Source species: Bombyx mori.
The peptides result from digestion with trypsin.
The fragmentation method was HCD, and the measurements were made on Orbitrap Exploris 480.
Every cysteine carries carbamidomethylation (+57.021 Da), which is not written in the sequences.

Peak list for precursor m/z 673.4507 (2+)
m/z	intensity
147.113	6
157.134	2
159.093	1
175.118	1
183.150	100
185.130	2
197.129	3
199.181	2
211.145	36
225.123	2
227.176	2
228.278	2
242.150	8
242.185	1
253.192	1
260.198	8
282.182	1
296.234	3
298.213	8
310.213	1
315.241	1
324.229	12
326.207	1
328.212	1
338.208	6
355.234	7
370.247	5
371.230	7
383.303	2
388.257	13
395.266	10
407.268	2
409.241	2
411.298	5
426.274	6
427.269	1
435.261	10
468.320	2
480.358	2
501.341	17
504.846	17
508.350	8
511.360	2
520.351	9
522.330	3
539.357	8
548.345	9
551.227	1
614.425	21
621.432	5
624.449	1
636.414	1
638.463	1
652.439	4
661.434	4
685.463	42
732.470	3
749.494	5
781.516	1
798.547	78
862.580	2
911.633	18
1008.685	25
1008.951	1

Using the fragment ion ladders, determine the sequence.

Precursor at m/z 673.4507 and 2+, hence neutral mass 1344.887 Da.

y series, C-terminal end first, starting from the mass of water plus a proton (19.018):
y1 147.113: +128.095 = K
y2 260.198: +113.085 = L/I
y3 388.257: +128.059 = Q
y4 501.341: +113.084 = L/I
y5 614.425: +113.084 = L/I
y6 685.463: +71.038 = A
y7 798.547: +113.084 = L/I
y8 911.633: +113.086 = L/I
y9 1008.685: +97.052 = P
Interval from the last y ion to the full peptide (MH+): 337.21 = a gap, left open

Series: b; read from: N-terminus; start: a proton (1.007):
b ion 225.123: +224.116 = a gap, left open
b ion 338.208: +113.085 = L/I
b ion 435.261: +97.053 = P
b ion 548.345: +113.084 = L/I
b ion 661.434: +113.089 = L/I
b ion 732.470: +71.036 = A

So far the sequence reads (224.116 Da)LPLLALLQLK, with masses in place of the unread parts. L = Leu or Ile.

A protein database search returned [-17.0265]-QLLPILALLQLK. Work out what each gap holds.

224.116 Da is [-17.0265]-QL, whose residues add up to 224.116.
Total: 1344.874 Da calculated, 1344.887 Da from the precursor.

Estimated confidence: 0.90
Peak identities:
| m/z | ion |
|---|---|
| 147.113 | y1+ |
| 260.198 | y2+ |
| 388.257 | y3+ |
| 501.341 | y4+ |
| 614.425 | y5+ |
| 685.463 | y6+ |
| 798.547 | y7+ |
| 911.633 | y8+ |
| 1008.685 | y9+ |
| 504.846 | y9++ |
| 225.123 | b2+ |
| 338.208 | b3+ |
| 435.261 | b4+ |
| 548.345 | b5+ |
| 661.434 | b6+ |
| 732.470 | b7+ |
| 242.185 | y2-H2O+ |
| 370.247 | y3-H2O+ |
| 371.230 | y3-NH3+ |
| 781.516 | y7-NH3+ |
| 197.129 | a2+ |
| 310.213 | a3+ |
| 407.268 | a4+ |
| 520.351 | a5+ |
| 157.134 | int LA-CO |
| 183.150 | int LP-CO |
| 185.130 | int LA |
| 199.181 | int LL-CO |
| 211.145 | int LP |
| 227.176 | int LL |
| 242.150 | int LQ |
| 298.213 | int ILA |
| 324.229 | int LLP |
| 355.234 | int LLQ |
| 395.266 | int PILA |
| 411.298 | int ILAL |
| 426.274 | int ALLQ |
| 468.320 | int LLQL |
| 508.350 | int PILAL |
| 621.432 | int PILALL |